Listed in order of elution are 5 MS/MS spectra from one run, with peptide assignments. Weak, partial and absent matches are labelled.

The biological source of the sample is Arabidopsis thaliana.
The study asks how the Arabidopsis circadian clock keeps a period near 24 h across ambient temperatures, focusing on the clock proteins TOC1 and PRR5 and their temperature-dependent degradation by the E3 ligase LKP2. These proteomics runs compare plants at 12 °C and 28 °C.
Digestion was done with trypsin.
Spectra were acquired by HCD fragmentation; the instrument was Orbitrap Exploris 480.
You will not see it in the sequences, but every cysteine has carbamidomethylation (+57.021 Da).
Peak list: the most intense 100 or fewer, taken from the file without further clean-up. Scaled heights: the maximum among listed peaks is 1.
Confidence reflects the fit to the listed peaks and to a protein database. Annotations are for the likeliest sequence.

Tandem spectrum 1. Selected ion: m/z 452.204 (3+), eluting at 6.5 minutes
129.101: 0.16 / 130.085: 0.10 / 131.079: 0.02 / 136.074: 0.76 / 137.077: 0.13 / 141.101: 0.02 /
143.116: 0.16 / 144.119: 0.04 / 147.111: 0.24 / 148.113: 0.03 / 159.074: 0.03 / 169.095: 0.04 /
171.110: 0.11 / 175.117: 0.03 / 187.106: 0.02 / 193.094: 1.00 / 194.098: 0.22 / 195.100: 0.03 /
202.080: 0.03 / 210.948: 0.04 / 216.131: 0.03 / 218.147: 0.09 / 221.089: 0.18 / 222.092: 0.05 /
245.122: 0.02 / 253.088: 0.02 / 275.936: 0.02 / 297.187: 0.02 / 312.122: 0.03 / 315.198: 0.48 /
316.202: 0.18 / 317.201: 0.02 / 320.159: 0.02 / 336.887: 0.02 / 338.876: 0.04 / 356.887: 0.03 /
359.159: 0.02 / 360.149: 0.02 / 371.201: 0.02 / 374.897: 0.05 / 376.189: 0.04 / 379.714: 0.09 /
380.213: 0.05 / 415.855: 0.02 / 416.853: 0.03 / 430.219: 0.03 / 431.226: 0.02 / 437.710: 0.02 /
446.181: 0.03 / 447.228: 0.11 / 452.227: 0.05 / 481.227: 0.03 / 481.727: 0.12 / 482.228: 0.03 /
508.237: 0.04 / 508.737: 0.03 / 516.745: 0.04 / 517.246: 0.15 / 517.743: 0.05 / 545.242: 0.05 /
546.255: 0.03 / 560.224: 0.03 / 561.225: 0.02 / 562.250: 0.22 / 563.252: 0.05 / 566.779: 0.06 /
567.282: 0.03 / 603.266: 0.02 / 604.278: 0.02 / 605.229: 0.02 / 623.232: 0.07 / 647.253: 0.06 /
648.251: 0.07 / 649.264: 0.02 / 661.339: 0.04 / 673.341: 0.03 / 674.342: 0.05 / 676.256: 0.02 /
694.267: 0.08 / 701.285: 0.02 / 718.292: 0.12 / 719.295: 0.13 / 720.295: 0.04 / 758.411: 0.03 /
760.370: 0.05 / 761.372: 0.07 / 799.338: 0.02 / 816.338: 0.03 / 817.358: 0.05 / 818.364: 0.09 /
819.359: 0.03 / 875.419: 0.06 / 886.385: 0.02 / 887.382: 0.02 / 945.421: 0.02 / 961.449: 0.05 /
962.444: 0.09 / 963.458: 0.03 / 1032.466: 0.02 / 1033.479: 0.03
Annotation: no assignments
Assignment: no peptide assigned

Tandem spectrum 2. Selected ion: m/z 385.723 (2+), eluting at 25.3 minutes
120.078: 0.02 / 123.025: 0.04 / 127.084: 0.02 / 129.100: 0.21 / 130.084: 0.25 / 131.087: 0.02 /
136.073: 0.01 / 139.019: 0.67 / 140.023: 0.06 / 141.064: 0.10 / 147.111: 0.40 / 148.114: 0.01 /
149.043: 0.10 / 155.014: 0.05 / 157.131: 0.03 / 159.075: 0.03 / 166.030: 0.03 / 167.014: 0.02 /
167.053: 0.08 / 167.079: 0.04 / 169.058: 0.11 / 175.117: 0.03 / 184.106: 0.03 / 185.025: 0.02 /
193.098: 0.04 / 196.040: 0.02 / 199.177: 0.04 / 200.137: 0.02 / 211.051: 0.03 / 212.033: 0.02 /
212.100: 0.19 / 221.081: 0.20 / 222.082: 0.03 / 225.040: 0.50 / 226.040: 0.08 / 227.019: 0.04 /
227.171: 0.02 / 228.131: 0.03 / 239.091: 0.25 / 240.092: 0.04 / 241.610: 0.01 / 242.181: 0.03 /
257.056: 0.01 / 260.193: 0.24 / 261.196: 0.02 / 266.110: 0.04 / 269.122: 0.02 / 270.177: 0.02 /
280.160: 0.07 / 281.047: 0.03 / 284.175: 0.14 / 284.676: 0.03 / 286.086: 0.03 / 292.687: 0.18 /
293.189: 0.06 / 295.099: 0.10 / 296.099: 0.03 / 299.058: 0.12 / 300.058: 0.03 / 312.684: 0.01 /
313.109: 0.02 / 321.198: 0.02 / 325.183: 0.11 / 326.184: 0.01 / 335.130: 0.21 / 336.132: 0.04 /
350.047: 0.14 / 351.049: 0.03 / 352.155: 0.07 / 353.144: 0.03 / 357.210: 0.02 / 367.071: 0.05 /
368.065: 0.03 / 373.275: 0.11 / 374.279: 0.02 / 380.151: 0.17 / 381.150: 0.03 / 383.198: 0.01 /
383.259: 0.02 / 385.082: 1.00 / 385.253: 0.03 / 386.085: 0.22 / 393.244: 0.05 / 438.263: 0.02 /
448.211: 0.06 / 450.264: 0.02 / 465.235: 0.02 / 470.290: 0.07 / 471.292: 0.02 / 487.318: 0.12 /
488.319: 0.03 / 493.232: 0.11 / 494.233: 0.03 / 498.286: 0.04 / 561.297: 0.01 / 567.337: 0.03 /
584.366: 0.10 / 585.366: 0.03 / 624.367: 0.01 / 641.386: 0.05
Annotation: y1+ +K = 147.111 | y2+ +L = 260.193 | y3+ +L = 373.275 | y4+ +N = 487.318 | y5+ +P = 584.366 | y5++ = 292.687 | y6+ +G = 641.386 | y6++ = 321.198 | y1-H2O+ = 129.100 | y1-NH3+ = 130.084 | y2-H2O+ = 242.181 | y4-NH3+ = 470.290 | y5-NH3+ = 567.337 | y5-NH3++ = 284.175 | y6-NH3+ = 624.367 | y6-NH3++ = 312.684 | b2-H2O+ = 169.058 | b3-H2O+ = 266.110 | b4-H2O+ = 380.151 | b5-H2O+ = 493.232 | a2+ = 159.075 | internal-GPN = 269.122 | internal-PNL = 325.183 | internal-PNLL = 438.263 | y1-NH3+ isotope = 131.087 | y1+ isotope = 148.114 | y2+ isotope = 261.196 | y5-NH3++ isotope = 284.676 | y5++ isotope = 293.189 | internal-PNL isotope = 326.184 | y3+ isotope = 374.279 | y4-NH3+ isotope = 471.292 | y4+ isotope = 488.319 | b5-H2O+ isotope = 494.233 | y5+ isotope = 585.366
Assignment: EGPNLLK (confidence 98%)
Mods: none; Intensity explained: 34%; Backbone bonds with an ion: 6 of 6; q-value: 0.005; Order taken from the database: none

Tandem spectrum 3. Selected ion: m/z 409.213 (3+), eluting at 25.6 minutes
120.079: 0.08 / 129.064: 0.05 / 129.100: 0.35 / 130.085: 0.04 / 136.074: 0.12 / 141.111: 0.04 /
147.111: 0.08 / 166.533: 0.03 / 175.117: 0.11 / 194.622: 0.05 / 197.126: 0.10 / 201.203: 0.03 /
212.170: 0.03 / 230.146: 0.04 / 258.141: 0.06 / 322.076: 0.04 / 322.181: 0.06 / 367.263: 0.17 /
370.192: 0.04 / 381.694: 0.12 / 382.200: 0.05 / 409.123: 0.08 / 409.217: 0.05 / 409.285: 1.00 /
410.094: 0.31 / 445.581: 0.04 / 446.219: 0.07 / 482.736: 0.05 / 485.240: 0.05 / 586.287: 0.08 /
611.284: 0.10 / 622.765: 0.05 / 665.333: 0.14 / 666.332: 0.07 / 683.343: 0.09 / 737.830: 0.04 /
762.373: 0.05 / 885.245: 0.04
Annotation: y1+ +R = 175.117 | y2+ +F = 322.181 | y3+ +Y = 485.240 | y4+ +T = 586.287 | y5+ +P = 683.343 | b2+ +TK = 230.146 | b4+ +ES = 446.219 | y5-H2O+ = 665.333 | y6-H2O+ = 762.373 | y6-H2O++ = 381.694 | immonium F = 120.079 | immonium Y = 136.074 | y5-H2O+ isotope = 666.332
Assignment: TKESPPTYFR (confidence 95%)
Mods: none; Intensity explained: 27%; Backbone bonds with an ion: 7 of 9; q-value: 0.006; Order taken from the database: T1-K2, E3-S4

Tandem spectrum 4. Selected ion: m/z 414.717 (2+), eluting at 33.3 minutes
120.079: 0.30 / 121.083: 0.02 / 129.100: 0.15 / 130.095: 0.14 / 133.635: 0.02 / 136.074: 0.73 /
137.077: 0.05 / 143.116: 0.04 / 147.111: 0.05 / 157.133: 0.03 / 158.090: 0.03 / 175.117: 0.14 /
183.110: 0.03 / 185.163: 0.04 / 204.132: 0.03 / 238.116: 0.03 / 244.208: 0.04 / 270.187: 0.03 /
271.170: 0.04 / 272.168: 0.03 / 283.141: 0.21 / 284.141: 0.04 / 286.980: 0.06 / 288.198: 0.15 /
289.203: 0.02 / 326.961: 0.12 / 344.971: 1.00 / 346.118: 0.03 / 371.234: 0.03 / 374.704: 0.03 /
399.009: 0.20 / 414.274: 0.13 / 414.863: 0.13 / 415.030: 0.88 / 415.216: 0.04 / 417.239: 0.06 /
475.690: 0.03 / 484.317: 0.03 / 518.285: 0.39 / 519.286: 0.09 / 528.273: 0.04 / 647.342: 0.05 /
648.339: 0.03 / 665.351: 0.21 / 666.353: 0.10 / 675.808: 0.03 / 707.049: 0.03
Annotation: y1+ +K = 147.111 | y2+ +G = 204.132 | y5+ +ISN = 518.285 | y6+ +F = 665.351 | y6-H2O+ = 647.342 | a2+ = 283.141 | immonium F = 120.079 | immonium Y = 136.074 | immonium F isotope = 121.083 | immonium Y isotope = 137.077 | y5+ isotope = 519.286 | y6+ isotope = 666.353
Assignment: YFISNGK (confidence 45%)

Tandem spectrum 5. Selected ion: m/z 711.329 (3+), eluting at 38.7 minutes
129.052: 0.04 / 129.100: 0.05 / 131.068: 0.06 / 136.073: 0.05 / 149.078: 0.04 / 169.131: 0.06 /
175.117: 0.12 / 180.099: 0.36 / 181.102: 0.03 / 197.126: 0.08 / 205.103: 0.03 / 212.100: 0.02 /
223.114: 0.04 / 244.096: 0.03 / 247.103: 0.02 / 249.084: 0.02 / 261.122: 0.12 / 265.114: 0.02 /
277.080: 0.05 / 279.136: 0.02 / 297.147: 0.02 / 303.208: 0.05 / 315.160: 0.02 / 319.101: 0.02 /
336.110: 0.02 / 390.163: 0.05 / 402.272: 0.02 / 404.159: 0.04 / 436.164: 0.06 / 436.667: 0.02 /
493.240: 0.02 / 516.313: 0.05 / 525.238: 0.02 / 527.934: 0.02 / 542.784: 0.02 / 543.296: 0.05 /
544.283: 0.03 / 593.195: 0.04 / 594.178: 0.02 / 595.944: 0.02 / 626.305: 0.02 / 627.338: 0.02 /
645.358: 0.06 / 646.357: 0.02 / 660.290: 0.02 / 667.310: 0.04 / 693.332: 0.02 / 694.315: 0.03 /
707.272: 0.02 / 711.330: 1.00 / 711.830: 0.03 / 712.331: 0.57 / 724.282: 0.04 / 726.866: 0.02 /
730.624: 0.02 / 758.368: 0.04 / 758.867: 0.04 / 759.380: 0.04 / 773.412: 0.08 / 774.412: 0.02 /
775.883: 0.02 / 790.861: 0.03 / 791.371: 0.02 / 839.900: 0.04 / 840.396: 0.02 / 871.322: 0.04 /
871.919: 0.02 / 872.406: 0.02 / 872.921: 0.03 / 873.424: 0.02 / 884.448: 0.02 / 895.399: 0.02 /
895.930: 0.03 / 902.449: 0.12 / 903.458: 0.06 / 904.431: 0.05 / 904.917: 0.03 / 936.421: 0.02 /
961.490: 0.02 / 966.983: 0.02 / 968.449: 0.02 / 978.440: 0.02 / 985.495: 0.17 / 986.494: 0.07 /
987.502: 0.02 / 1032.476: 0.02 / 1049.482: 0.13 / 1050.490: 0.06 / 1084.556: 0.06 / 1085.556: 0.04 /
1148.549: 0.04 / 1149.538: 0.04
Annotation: no assignments
Assignment: none found